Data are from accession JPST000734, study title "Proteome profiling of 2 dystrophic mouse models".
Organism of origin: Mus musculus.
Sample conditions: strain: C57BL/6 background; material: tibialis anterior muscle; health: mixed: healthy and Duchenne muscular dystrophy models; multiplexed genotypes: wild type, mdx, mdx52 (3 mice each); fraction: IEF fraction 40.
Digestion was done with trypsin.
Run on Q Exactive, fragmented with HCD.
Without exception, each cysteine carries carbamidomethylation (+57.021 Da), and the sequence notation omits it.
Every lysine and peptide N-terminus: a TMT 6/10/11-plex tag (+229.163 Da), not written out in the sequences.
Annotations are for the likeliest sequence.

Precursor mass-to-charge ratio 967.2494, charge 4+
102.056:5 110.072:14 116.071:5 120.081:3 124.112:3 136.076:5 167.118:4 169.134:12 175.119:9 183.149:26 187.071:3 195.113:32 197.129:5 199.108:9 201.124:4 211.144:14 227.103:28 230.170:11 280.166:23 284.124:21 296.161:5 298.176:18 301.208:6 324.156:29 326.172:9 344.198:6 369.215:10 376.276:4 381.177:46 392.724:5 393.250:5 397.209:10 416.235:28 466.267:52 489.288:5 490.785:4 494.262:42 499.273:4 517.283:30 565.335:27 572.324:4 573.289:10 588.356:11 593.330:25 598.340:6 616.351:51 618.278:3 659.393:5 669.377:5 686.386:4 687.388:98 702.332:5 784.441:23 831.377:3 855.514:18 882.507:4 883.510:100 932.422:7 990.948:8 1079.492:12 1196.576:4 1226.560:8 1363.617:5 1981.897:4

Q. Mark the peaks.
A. 175.119 (y1 +R); 573.289 (y5); 702.332 (y6 +E); 831.377 (y7 +E); 932.422 (y8 +T); 1079.492 (y9 +F); 1226.560 (y10 +F); 1363.617 (y11 +H); 990.948 (y16^2+); 301.208 (b1 +A); 416.235 (b2 +D); 517.283 (b3 +T); 616.351 (b4 +V); 687.388 (b5 +A); 784.441 (b6 +P); 883.510 (b7 +V); 499.273 (b3-18); 598.340 (b4-18); 669.377 (b5-18); 489.288 (a3); 588.356 (a4); 659.393 (a5); 855.514 (a7); 167.118 (int(PP-28)); 169.134 (int(PV-28)); 183.149 (int(PI-28)); 187.071 (int(EG)); 195.113 (int(PP)); 197.129 (int(PV)); 199.108 (int(PE-28)); 201.124 (int(TV)); 211.144 (int(PI)); 227.103 (int(PE)); 280.166 (int(PIS-18)); 284.124 (int(PEG)); 298.176 (int(PIS)); 324.156 (int(PPE)); 326.172 (int(PEV)); 369.215 (int(TVAP)); 381.177 (int(PPEG)); 397.209 (int(PEGL)); 494.262 (int(PPEGL)); 593.330 (int(PPEGLV)); 618.278 (int(PEVYE)); 102.056 (immonium E); 110.072 (immonium H); 120.081 (immonium F); 136.076 (immonium Y); 230.170 (intact tag)

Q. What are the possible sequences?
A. ADTVAPVPPEGLVPISIPEVYEHFFTEEGFGHR
Estimated probability: 99%

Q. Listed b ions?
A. b1, b2, b3, b4, b5, b6 and b7.

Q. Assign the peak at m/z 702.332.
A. The peak at m/z 702.332 is y6: the last 6 residues (EGFGHR), charge 1+.